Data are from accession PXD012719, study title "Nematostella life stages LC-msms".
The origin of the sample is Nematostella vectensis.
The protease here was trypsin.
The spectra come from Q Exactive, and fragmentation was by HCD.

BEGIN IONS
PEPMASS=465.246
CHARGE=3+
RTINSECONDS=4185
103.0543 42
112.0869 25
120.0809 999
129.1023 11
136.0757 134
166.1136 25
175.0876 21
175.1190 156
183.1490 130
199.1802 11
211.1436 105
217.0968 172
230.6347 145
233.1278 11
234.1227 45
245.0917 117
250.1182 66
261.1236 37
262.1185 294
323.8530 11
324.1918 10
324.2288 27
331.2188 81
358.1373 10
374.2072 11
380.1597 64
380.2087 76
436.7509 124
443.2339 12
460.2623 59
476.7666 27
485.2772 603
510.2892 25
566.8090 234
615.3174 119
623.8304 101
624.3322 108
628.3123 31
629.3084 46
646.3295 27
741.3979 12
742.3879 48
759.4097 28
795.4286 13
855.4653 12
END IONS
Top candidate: FNYPIIADERR (high)
Share of listed intensity explained: 90% | Cleavages seen: 9 of 10 | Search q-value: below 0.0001 | Source protein: Thioredoxin domain-containing protein (NEMVEDRAFT_v1g234225, A7RMT9) | Protein positions: 97-107 | Stretches of unproven order: A7-D8
Annotated peaks: [(112.0869, "Imm-R-NH3"), (120.0809, "Imm-F"), (136.0757, "Imm-Y"), (166.1136, "y2++"), (175.1190, "y1+"), (183.1490, "internal PI-CO"), (211.1436, "internal PI"), (230.6347, "y3++"), (233.1278, "internal YP-CO"), (234.1227, "a2+"), (245.0917, "b2-NH3+"), (261.1236, "internal YP"), (262.1185, "b2+"), (323.8530, "y8+++"), (324.2288, "internal PII"), (331.2188, "y2+"), (374.2072, "internal YPI"), (380.2087, "y6++"), (436.7509, "y7++"), (443.2339, "y3-NH3+"), (460.2623, "y3+"), (476.7666, "y8-NH3++"), (485.2772, "y8++"), (510.2892, "internal PIIAD"), (566.8090, "y9++"), (615.3174, "y10-NH3++"), (623.8304, "y10++"), (624.3322, "y10++ isotope"), (628.3123, "y5-H2O+"), (646.3295, "y5+"), (741.3979, "y6-H2O+"), (742.3879, "y6-NH3+"), (759.4097, "y6+"), (855.4653, "y7-NH3+")]